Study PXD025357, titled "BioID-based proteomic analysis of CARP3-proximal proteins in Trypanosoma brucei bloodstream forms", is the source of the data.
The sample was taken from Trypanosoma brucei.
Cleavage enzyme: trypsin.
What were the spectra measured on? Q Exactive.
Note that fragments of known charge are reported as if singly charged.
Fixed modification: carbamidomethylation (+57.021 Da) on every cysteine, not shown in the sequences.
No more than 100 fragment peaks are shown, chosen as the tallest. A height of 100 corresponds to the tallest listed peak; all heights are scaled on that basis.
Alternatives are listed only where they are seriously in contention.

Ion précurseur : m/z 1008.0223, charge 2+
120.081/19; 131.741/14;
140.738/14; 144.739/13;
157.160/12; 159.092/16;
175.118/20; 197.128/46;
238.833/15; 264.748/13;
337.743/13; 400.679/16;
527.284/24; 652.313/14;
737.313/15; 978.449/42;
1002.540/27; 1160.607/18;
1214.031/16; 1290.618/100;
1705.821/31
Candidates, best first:
1. VPISASAVAQLLQCMGVDR | 0.90
Calculated monoisotopic mass: 2014.0340 Da
Error: -1.9 ppm
Intensity explained: 56%
Backbone bonds with an ion: 6 of 18
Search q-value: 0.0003
Taxon: Trypanosoma brucei
Precursor neutral mass: 2014.030 Da
Residues the ladder does not order: V1-P2, S4-V8, A9-L11, L12-Q13, C14-D18
Matched peaks: 175.12: y1, 197.13: b2, 527.28: int(PISASA), 737.31: y6, 978.45: y8, 1290.62: y11, 1705.82: y16